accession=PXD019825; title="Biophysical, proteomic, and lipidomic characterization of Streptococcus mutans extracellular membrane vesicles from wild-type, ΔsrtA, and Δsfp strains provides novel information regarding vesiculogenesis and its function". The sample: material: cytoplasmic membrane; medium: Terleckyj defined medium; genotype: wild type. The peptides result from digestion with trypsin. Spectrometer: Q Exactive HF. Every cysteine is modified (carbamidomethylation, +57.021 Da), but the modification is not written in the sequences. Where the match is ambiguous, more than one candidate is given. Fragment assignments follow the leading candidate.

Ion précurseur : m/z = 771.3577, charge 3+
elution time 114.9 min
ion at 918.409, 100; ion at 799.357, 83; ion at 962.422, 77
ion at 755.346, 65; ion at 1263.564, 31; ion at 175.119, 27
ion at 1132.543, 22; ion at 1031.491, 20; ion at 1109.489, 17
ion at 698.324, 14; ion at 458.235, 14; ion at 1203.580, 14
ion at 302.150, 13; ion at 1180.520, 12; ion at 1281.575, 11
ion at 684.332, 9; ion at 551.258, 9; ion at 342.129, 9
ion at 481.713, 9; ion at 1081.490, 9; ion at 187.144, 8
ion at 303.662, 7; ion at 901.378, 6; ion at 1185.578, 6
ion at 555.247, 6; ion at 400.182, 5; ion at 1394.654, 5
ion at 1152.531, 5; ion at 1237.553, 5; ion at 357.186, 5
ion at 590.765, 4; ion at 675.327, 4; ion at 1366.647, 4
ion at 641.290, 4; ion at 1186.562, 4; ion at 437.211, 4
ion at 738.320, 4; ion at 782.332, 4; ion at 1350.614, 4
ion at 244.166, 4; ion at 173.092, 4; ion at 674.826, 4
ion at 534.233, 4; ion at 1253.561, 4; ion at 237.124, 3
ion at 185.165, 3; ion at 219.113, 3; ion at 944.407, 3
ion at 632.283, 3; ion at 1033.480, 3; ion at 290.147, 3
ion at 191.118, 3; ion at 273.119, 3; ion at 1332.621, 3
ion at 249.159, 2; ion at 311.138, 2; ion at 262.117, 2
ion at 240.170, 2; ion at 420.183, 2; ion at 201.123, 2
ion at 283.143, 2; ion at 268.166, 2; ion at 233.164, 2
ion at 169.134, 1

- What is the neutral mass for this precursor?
  Take the m/z, subtract 1.00728, multiply what remains by 3, and you get 2311.051 Da.

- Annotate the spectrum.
  175.12,y1
290.15,y2
437.21,y3
219.11,y3^2+
551.26,y4
698.32,y5
755.35,y6
918.41,y7
1031.49,y8
1132.54,y9
1203.58,y10
357.19,b3
458.24,b4
684.33,b6
799.36,b7
400.18,b7^2+
962.42,b8
481.71,b8^2+
1109.49,b9
555.25,b9^2+
1180.52,b10
590.77,b10^2+
1281.58,b11
641.29,b11^2+
1394.65,b12
273.12,y2-NH3
420.18,y3-NH3
534.23,y4-NH3
738.32,y6-NH3
901.38,y7-NH3
1185.58,y10-H2O
1186.56,y10-NH3
1332.62,y11-H2O
782.33,b7-NH3
944.41,b8-H2O
1263.56,b11-H2O
632.28,b11-H2O^2+
1081.49,a9
1152.53,a10
173.09,internal AT
262.12,internal FN
283.14,internal YF-CO
311.14,internal YF
342.13,internal PED

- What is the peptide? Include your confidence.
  {"RAETPEDYFATLYGFNFDR": 0.99}